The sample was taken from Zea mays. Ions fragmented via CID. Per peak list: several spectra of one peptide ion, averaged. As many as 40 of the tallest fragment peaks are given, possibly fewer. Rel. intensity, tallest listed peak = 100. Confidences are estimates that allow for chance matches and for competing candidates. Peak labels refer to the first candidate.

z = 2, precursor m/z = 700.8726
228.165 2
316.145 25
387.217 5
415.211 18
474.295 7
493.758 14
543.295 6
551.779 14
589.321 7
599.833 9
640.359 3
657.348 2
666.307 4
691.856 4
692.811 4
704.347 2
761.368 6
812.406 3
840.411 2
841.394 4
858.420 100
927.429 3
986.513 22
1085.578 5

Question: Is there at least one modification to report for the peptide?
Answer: No modification to report.

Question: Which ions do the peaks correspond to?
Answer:
mz,ion
228.165,int VK
316.145,b(3)
387.217,a(4)
415.211,b(4)
474.295,y(4)
493.758,y(9)++
589.321,y(5)
599.833,y(11)++
640.359,b(6)
657.348,y(12)++
691.856,parent-H2O++
704.347,y(6)
761.368,y(7)
812.406,b(8)
840.411,y(8)-H2O
841.394,y(8)-NH3
858.420,y(8)
927.429,b(9)
986.513,y(9)
1085.578,y(10)

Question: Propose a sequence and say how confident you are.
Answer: SDLVKPGDDVLSR - 99%

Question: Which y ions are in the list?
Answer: y4, y5, y6, y7, y8, y9, y10, y11 and y12.

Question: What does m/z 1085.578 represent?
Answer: At m/z 1085.578: y(10), corresponding to the last 10 residues (VKPGDDVLSR), charge 1+.